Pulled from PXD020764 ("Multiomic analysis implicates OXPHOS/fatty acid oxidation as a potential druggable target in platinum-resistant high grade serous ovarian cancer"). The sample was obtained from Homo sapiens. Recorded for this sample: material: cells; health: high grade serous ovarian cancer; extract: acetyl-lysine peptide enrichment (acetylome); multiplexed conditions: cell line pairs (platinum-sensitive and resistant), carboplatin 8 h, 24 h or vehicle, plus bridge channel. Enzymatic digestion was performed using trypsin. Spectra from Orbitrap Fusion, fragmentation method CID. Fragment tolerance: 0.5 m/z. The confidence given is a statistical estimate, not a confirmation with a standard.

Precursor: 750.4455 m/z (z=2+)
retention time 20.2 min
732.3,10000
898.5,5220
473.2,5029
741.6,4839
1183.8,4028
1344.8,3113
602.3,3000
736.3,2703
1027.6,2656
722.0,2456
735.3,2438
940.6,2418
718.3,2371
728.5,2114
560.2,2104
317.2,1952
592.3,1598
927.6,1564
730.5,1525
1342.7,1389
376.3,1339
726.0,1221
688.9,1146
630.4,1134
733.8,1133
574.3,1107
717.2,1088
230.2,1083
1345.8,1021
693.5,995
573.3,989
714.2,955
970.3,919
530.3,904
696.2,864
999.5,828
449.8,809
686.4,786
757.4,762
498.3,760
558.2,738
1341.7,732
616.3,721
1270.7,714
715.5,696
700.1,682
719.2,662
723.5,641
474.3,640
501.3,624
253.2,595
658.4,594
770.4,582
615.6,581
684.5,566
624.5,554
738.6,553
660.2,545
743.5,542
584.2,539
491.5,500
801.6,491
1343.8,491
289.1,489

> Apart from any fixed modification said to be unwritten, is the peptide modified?
Yes. To be listed: a TMT 6/10/11-plex tag on the N-terminus, acetylation on K7 and a TMT 6/10/11-plex tag on K10.

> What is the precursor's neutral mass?
1498.876 Da, where the mass equals 2 times (m/z − 1.00728).

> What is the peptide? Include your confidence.
1) [TMT6plex]-SPSTPAK[Acetyl]SPK[TMT6plex] - 0.99

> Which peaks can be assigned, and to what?
898.5 = y6, 473.2 = a3 or y2, 741.6 = prec-H2O²⁺, 1183.8 = y9, 602.3 = b4, 1027.6 = b8, 940.6 = b7, 317.2 = b1, 592.3 = y9²⁺, 730.5 = y4, 376.3 = y1, 574.3 = a4, 999.5 = y7 or a8, 449.8 = y6²⁺, 501.3 = b3, 770.4 = b6, 584.2 = b4-H2O, 491.5 = y7-H2O²⁺, 801.6 = y5, 289.1 = a1